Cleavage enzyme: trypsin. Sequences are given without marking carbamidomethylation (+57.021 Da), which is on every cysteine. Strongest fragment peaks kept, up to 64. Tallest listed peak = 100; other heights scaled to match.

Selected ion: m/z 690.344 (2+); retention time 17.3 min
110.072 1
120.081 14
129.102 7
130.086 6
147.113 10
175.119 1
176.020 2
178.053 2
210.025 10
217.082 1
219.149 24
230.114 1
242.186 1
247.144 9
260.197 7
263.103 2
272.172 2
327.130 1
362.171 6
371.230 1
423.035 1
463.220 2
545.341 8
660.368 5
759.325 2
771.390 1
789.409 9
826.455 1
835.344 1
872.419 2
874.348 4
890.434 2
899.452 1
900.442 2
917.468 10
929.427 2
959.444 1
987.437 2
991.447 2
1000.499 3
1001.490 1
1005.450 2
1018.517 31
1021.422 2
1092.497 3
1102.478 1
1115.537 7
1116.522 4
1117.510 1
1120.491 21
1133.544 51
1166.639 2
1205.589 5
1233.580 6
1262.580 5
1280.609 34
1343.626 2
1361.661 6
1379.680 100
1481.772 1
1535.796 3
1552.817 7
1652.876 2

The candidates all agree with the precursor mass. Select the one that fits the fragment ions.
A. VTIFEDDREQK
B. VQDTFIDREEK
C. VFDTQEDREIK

C

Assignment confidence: almost certain, 99%
Peaks accounted for: 120.081 (immonium F), 129.102 (y(1)-H2O), 130.086 (y(1)-NH3), 147.113 (y(1)), 217.082 (int(DT)), 219.149 (a(2)), 230.114 (int(TQ)), 242.186 (y(2)-H2O), 247.144 (b(2)), 260.197 (y(2)), 263.103 (int(FD)), 362.171 (b(3)), 371.230 (y(3)-H2O), 463.220 (b(4)), 545.341 (y(4)), 660.368 (y(5)), 789.409 (y(6)), 835.344 (b(7)), 899.452 (y(7)-H2O), 900.442 (y(7)-NH3), 917.468 (y(7)), 991.447 (b(8)), 1000.499 (y(8)-H2O), 1001.490 (y(8)-NH3), 1018.517 (y(8)), 1092.497 (a(9)), 1102.478 (b(9)-H2O), 1115.537 (y(9)-H2O), 1116.522 (y(9)-NH3), 1120.491 (b(9)), 1133.544 (y(9)), 1233.580 (b(10)), 1280.609 (y(10)), 1379.680 (precursor)